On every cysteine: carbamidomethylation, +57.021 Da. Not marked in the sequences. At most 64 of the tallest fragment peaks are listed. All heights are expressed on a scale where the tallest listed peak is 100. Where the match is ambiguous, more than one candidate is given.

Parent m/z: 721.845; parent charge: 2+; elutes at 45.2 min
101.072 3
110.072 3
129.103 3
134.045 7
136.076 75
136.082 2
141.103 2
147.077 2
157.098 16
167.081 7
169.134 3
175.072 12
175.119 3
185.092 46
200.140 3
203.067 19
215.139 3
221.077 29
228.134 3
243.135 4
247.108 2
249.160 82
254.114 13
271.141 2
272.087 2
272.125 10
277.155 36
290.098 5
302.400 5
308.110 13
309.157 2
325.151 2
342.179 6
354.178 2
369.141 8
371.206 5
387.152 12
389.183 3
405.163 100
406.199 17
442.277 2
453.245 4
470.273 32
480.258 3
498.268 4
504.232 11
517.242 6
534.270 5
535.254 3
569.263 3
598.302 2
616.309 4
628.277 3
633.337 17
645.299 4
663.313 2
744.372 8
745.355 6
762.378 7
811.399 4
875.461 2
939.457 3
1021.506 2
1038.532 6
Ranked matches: {"YLEYK[+114.0429]QVPSSD": "99%"}
Modifications: a diglycine remnant of ubiquitin on K5
Formula: C64H95N15O23
Theoretical neutral mass: 1441.6725 Da
Matched intensity: 86%
Bonds covered: 9 of 10
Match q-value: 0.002
Source protein: Melanoma-associated antigen B2 (MAGEB2, O15479)
Precursor neutral mass: 1441.675 Da
Termini: one end was not made by the enzyme
Stretches of unproven order: Y1-L2
Peak identities: Imm-Q (101.072), y1 (134.045), Imm-Y (136.076), int(SS-CO) (147.077), int(PS-CO) (157.098), int(PS-H2O) (167.081), int(SS) (175.072), int(PS) (185.092), int(QV-CO) (200.140), y2-H2O (203.067), int(LE-CO) (215.139), y2 (221.077), int(QV) (228.134), int(LE) (243.135), a2 (249.160), int(PSS-H2O) (254.114), int(PSS) (272.125), b2 (277.155), y3-H2O (290.098), y3 (308.110), int(K[+114.0429]Q) (371.206), y4-H2O (387.152), y4 (405.163), b3 (406.199), int(K[+114.0429]QV) (470.273), y5 (504.232), int(EYK[+114.0429]-H2O) (517.242), int(YK[+114.0429]Q) (534.270), int(EYK[+114.0429]) (535.254), b4 (569.263), int(YK[+114.0429]QV) (633.337), int(EYK[+114.0429]Q) (663.313), b5 (811.399), b6 (939.457), b7-NH3 (1021.506), b7 (1038.532)

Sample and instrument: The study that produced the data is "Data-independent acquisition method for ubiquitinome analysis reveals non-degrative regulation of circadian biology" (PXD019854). The sample derives from Homo sapiens. Sample details: strain: U2OS; material: cells; treatment: MG132 (proteasome inhibitor); dose: 10 µM; time: 4 h; medium: DMEM with 10% fetal bovine serum; extract: diGly (K-ε-GG) antibody enrichment; fraction: pool P2. Digestion: trypsin. Instrument and fragmentation method: Q Exactive, HCD.